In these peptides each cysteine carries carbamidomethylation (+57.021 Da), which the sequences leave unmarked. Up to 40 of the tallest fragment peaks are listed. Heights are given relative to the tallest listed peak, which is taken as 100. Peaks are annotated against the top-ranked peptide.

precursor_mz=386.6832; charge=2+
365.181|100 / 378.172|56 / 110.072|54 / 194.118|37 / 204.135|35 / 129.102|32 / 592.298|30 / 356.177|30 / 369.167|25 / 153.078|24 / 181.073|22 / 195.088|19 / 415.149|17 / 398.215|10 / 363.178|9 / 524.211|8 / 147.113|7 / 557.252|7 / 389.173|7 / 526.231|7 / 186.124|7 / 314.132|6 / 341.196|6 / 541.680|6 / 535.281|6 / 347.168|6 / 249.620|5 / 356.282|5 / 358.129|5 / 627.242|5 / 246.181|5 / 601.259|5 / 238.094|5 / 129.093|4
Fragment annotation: 110.072 = imm H; 129.102 = y1-H2O; 147.113 = y1; 153.078 = a1; 181.073 = b1; 186.124 = y2-H2O; 195.088 = internal GH; 204.135 = y2; 238.094 = b2; 341.196 = y3; 378.172 = p-NH3²⁺; 398.215 = y4; 535.281 = y5; 592.298 = y6
Proposed peptide: [Carbamyl]-HGHGHGK
Posterior probability: 99%
Other candidates: n/a
Monoisotopic mass: 771.3525 Da
Cleavages seen: 6 of 6
From protein: Kininogen-1 (KNG1, P01042)
Protein positions: 499-505
Species: Homo sapiens
Observed mass: 771.352 Da
Residues whose order the peaks leave open: none

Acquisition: The sample was prepared from Homo sapiens. Proteolytic enzyme: trypsin. Method used for fragmentation: HCD.